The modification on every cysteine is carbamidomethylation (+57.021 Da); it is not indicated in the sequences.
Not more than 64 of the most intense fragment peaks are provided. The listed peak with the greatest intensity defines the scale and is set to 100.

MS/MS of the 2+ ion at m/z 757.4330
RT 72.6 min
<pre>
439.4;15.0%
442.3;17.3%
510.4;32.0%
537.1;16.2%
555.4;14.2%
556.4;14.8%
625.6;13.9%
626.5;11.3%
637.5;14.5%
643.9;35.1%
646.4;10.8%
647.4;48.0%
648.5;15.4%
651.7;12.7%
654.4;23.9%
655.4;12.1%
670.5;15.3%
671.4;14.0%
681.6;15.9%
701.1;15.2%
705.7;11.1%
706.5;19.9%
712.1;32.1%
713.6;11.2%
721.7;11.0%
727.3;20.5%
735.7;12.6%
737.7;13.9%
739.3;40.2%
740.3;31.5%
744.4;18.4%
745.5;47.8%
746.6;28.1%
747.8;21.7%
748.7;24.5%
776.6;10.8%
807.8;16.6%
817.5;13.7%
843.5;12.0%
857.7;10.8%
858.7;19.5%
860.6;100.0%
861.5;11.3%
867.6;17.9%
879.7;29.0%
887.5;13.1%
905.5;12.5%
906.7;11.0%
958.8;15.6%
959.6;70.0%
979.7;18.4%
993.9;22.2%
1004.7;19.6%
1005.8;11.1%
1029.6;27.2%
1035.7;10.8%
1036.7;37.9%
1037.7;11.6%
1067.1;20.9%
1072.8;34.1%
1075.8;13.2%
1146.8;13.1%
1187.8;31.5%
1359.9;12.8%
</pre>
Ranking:
- LNVDLVNVHAAGGVK[Label:13C(6)15N(2)]: 0.99
PTMs: a heavy SILAC label on K15 | Calculated monoisotopic mass: 1512.8504 Da | Precursor mass error: +0.7 ppm | Share of listed intensity explained: 48% | Bonds covered: 12 of 14 | Observed mass: 1512.851 Da | Residues whose order the peaks leave open: G12-V14
Fragment ions:
  860.6 y9
  959.6 y10
  647.4 y7
  643.9 y13^2+
  1072.8 y11
  510.4 y6
  1187.8 y12
  746.6 y8
  748.7 prec-18^2+
  654.4 b6
  1004.7 b9
  867.6 b8
  442.3 b4
  537.1 y11^2+
  648.5 y7 iso1
  701.1 y14^2+
  439.4 y5
  637.5 b6-17
  555.4 b5
  1075.8 b10
  1146.8 b11
  1359.9 b14
  655.4 b6 iso1
  843.5 y9-17
  861.5 y9 iso1
  1005.8 b9 iso1

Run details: Organism(s): Staphylococcus aureus subsp. aureus str. Newman. The proteins had been digested by trypsin. Fragmentation technique: CID. Low-resolution MS/MS; allow 0.5 m/z on fragment masses.